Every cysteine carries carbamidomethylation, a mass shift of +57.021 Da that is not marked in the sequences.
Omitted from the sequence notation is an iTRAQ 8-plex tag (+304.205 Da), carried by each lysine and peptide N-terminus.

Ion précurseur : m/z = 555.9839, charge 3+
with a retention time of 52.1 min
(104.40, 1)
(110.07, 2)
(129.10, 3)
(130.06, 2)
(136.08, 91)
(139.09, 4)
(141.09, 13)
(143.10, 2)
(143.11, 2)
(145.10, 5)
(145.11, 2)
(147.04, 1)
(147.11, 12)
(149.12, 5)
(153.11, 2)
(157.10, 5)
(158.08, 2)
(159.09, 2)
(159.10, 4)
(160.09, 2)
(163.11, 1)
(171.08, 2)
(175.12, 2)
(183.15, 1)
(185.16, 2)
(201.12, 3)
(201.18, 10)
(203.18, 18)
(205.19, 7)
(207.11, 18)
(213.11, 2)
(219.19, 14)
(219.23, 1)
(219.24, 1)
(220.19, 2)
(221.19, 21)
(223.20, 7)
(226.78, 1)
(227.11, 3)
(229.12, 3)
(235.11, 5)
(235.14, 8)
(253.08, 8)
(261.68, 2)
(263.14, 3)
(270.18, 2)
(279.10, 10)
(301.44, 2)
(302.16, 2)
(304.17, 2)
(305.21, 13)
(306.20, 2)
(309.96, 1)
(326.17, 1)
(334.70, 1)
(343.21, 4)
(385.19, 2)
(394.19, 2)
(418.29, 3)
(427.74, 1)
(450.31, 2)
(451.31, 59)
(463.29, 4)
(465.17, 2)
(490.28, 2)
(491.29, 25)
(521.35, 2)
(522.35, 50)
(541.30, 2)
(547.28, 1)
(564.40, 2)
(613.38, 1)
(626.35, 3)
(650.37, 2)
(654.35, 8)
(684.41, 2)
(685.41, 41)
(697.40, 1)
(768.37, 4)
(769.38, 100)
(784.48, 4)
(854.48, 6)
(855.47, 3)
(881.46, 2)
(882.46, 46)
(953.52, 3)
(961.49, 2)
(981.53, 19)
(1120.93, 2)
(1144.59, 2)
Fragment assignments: {"Imm-Y": 136.08, "Imm-W": 159.09, "internal DL-CO": 201.12, "internal YA-CO": 207.11, "internal DL": 229.12, "internal YA": 235.11, "internal VY-CO": 235.14, "y(2)^2": 261.68, "internal VY": 263.14, "internal YD": 279.10, "y(3)-NH3^2": 334.70, "y(3)^2": 343.21, "y(1)": 451.31, "a(1)": 463.29, "b(1)": 491.29, "y(2)": 522.35, "a(2)": 626.35, "b(2)": 654.35, "y(3)": 685.41, "b(3)": 769.38, "y(4)": 784.48, "b(4)": 882.46, "b(5)": 981.53, "b(6)": 1144.59}
Match: WYDLVYAK (prob. 99%)
Molecular formula: C67[13C]14H120N16[15N]2O19 | Calculated mass: 1664.9388 Da | Precursor mass error: -5.3 ppm | Bond coverage: 7 of 7 | Measured neutral mass: 1664.930 Da | Specificity: one end was not made by the enzyme | Stretches of unproven order: none

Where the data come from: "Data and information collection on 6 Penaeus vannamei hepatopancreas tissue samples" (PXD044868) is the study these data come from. Material from Penaeus vannamei was analysed. Recorded for this sample: material: hepatopancreas; treatment: white spot syndrome virus infection; time: 12 h post infection. The proteins underwent trypsin digestion. MS instrument: Q Exactive HF.